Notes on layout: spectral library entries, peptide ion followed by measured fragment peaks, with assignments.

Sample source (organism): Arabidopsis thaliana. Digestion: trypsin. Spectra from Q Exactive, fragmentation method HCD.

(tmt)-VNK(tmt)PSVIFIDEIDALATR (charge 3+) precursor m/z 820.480
(120.080, 10) (immonium F)
(173.454, 31)
(175.117, 8) (y1)
(230.170, 100) (tag ion)
(301.243, 40) (a1)
(306.124, 10)
(329.238, 70) (b1)
(334.120, 12)
(376.275, 49)
(395.207, 11)
(400.167, 9)
(400.308, 8)
(400.773, 15) (b3++)
(428.307, 35)
(468.743, 9)
(492.816, 15) (b5++)
(523.343, 50)
(528.349, 27)
(531.324, 38) (y5)
(542.350, 41) (b6++)
(543.334, 95)
(560.358, 30)
(584.892, 7)
(585.391, 7)
(598.391, 7)
(598.892, 47) (b7++)
(632.212, 14)
(646.349, 10) (y6)
(652.386, 26)
(653.841, 7)
(658.428, 8)
(672.426, 35) (b8++)
(723.424, 43)
(728.964, 12) (b9++)
(729.479, 14)
(733.408, 43)
(733.861, 24)
(734.389, 13)
(759.428, 9) (y7)
(774.900, 19)
(775.402, 24)
(782.452, 8)
(786.481, 23) (b10++)
(789.408, 26)
(794.462, 69)
(798.397, 17)
(798.898, 19)
(800.539, 7) (b3)
(811.482, 24)
(812.420, 8)
(814.473, 6) (prec-H2O+++)
(814.809, 11) (prec-NH3+++)
(818.491, 13)
(846.494, 41)
(850.998, 17) (b11++)
(851.513, 18)
(888.472, 16) (y8)
(889.486, 9)
(907.546, 32) (b12++)
(908.536, 9)
(917.529, 36)
(936.476, 9)
(965.055, 20) (b13++)
(988.569, 27)
(989.557, 8)
(1000.561, 8) (b14++)
(1001.066, 12) (b14++ 13C)
(1003.504, 29) (y9)
(1008.599, 13)
(1009.582, 13)
(1030.571, 28)
(1066.096, 8) (y17++)
(1066.577, 7)
(1080.589, 17)
(1097.619, 57)
(1116.595, 22) (y10)
(1117.601, 42)
(1143.647, 6)
(1151.139, 6)
(1151.662, 30)
(1159.601, 6)
(1160.627, 7)
(1191.551, 12)
(1209.560, 10)
(1212.640, 36)
(1236.522, 7)
(1263.657, 21) (y11)
(1265.700, 13)
(1306.684, 15)
(1307.669, 7)
(1311.715, 36)
(1376.719, 10)
(1410.805, 13)
(1411.747, 12)
(1481.824, 26)
(1482.806, 60)
(1483.795, 63)
(1484.736, 48)
(1485.713, 48)
(1486.675, 22)
How sure: near certain, 99%

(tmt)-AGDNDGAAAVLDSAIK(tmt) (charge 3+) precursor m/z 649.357
(110.070, 6)
(120.080, 4)
(136.075, 5)
(143.081, 4) (internal AA)
(143.117, 5) (internal AV-CO)
(171.112, 5) (internal AV)
(173.453, 23)
(175.118, 9)
(185.165, 4) (internal VL-CO)
(213.160, 5) (internal VL)
(229.117, 5) (internal LD)
(230.169, 30) (tag ion)
(248.181, 22)
(256.092, 5)
(274.121, 12)
(298.139, 8)
(328.185, 6) (internal VLD)
(343.149, 4)
(343.252, 7)
(351.664, 20)
(365.232, 4)
(369.178, 5)
(370.745, 7)
(373.189, 13)
(373.755, 3)
(376.275, 92) (y1)
(376.329, 4)
(380.176, 49)
(393.193, 6)
(407.188, 4)
(407.374, 3)
(408.933, 4)
(415.192, 4)
(415.695, 98)
(445.017, 3)
(450.710, 5)
(451.214, 69)
(454.973, 3)
(473.256, 11) (b3)
(486.734, 31)
(488.355, 3)
(489.276, 4)
(489.359, 90) (y2)
(501.802, 4)
(531.273, 3)
(536.769, 4)
(560.397, 29) (y3)
(564.832, 4)
(571.336, 8)
(574.806, 5)
(587.295, 8) (b4)
(614.365, 4) (y11-NH3++)
(615.379, 6)
(617.833, 4)
(633.846, 6)
(642.373, 4)
(643.430, 8)
(645.813, 4)
(646.434, 4)
(647.429, 45) (y4)
(657.375, 4)
(657.868, 5)
(689.372, 4)
(689.666, 3)
(702.327, 12) (b5)
(703.320, 4)
(740.488, 31)
(744.442, 8) (y5-H2O)
(758.354, 4)
(759.345, 60) (b6)
(762.455, 67) (y5)
(802.391, 13) (a7)
(814.150, 3)
(830.383, 73) (b7)
(830.920, 4)
(839.430, 4)
(850.924, 10)
(857.524, 8) (y6-H2O)
(873.419, 7)
(875.542, 47) (y6)
(901.419, 53) (b8)
(903.453, 5)
(926.576, 4)
(944.453, 6)
(954.453, 5) (b9-H2O)
(962.143, 3)
(971.464, 5)
(972.456, 100) (b9)
(974.623, 5)
(975.599, 4)
(1045.650, 4) (y8)
(1071.534, 32) (b10)
(1097.155, 3)
(1138.519, 3)
(1369.085, 4)
(1370.361, 4)
(1642.089, 3)
(1685.866, 3)
(1752.517, 3)
(1926.130, 5)
How sure: near certain, 99%

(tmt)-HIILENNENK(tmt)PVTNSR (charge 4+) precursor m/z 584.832
(110.070, 17) (immonium H)
(136.076, 20)
(143.118, 39)
(173.455, 47)
(175.119, 25) (y1)
(183.149, 22)
(211.142, 10)
(230.170, 70) (tag ion)
(239.104, 16)
(243.133, 6)
(248.180, 50)
(283.138, 7)
(283.204, 25)
(288.202, 11) (b3-H2O++)
(294.157, 13)
(297.199, 19) (b3++)
(337.184, 7) (y6++)
(353.740, 8) (b4++)
(367.229, 79) (b1)
(368.227, 15)
(370.687, 7)
(376.274, 19)
(407.720, 10)
(424.252, 27)
(449.286, 6)
(452.315, 9) (a2)
(471.263, 18)
(477.239, 6) (y4)
(480.313, 100) (b2)
(499.281, 15)
(502.270, 9)
(515.812, 8) (y7++)
(536.301, 12)
(541.345, 43)
(552.321, 11)
(553.294, 10)
(562.861, 53)
(563.246, 7)
(564.842, 8)
(572.835, 39) (y8++)
(575.846, 17)
(576.361, 23)
(577.339, 7)
(587.312, 13)
(593.397, 64) (b3)
(601.335, 13)
(628.358, 13) (y9-H2O++)
(629.378, 30)
(637.359, 27) (y9++)
(656.356, 7)
(673.362, 54) (y6)
(694.382, 21) (y10++)
(695.327, 7)
(699.369, 20)
(701.370, 6)
(706.471, 18) (b4)
(717.402, 7)
(740.360, 9)
(742.884, 16) (y11-NH3++)
(743.396, 8)
(751.399, 34) (y11++)
(766.353, 11)
(790.407, 7)
(798.416, 8)
(798.912, 13)
(799.425, 8)
(801.439, 7)
(806.912, 12) (y12-H2O++)
(807.414, 26) (y12-NH3++)
(815.434, 6)
(815.920, 30) (y12++)
(821.396, 6)
(828.423, 12)
(829.453, 21)
(830.440, 7)
(835.515, 10) (b5)
(841.480, 10)
(855.448, 7)
(863.945, 20) (y13-NH3++)
(867.401, 8)
(868.401, 8)
(872.456, 31) (y13++)
(899.488, 6)
(900.501, 18)
(929.455, 11)
(930.470, 14)
(939.451, 8)
(950.576, 8)
(957.448, 15)
(958.459, 24)
(995.580, 11)
(996.550, 9)
(997.558, 53)
(1011.568, 7)
(1012.607, 15) (y7-H2O)
(1013.594, 16) (y7-NH3)
(1014.615, 8)
(1052.488, 6)
(1070.538, 7)
(1661.589, 6)
How sure: near certain, 99%

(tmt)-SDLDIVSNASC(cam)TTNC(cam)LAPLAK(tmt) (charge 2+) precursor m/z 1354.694
(150.575, 2)
(150.630, 1)
(173.149, 1)
(173.442, 3)
(173.461, 6)
(176.159, 1)
(188.159, 2)
(230.170, 21) (tag ion)
(230.196, 1)
(275.080, 1) (internal NC(cam))
(282.179, 1) (internal LAP)
(289.207, 2) (a1)
(317.203, 4) (b1)
(335.212, 2)
(360.244, 1)
(375.273, 1)
(376.275, 26) (y1)
(432.228, 24) (b2)
(447.312, 21) (y2)
(500.324, 1)
(517.321, 1) (a3)
(545.313, 7) (b3)
(560.396, 3) (y3)
(562.339, 1)
(563.326, 1)
(572.804, 2)
(588.356, 2)
(639.435, 1) (y4-H2O)
(642.328, 2) (b4-H2O)
(656.448, 3)
(657.449, 100) (y4)
(659.338, 2)
(660.340, 75) (b4)
(728.486, 28) (y5)
(729.356, 1)
(745.430, 5) (a5)
(772.430, 2)
(773.424, 33) (b5)
(775.422, 2)
(788.378, 1)
(841.574, 7) (y6)
(844.494, 4) (a6)
(854.473, 1) (b6-H2O)
(871.485, 1)
(872.492, 31) (b6)
(934.414, 2)
(941.523, 4) (b7-H2O)
(959.528, 10) (b7)
(996.341, 1)
(1001.604, 7) (y7)
(1045.572, 2) (a8)
(1055.554, 3) (b8-H2O)
(1073.571, 9) (b8)
(1098.617, 1) (y8-NH3)
(1115.652, 5) (y8)
(1116.623, 3)
(1117.640, 2)
(1144.601, 12) (b9)
(1213.626, 1) (b10-H2O)
(1216.687, 4) (y9)
(1231.635, 5) (b10)
(1300.709, 1) (y10-NH3)
(1317.745, 3) (y10)
(1332.694, 1)
(1337.180, 2)
(1345.707, 5) (prec-H2O++)
(1346.190, 9) (prec-NH3++)
(1356.677, 1)
(1363.683, 1)
(1373.636, 2) (b11-H2O)
(1391.658, 3) (b11)
(1392.683, 1)
(1477.773, 1) (y11)
(1492.704, 1) (b12)
(1564.797, 2) (y12)
(1928.335, 1)
How sure: very likely, 90%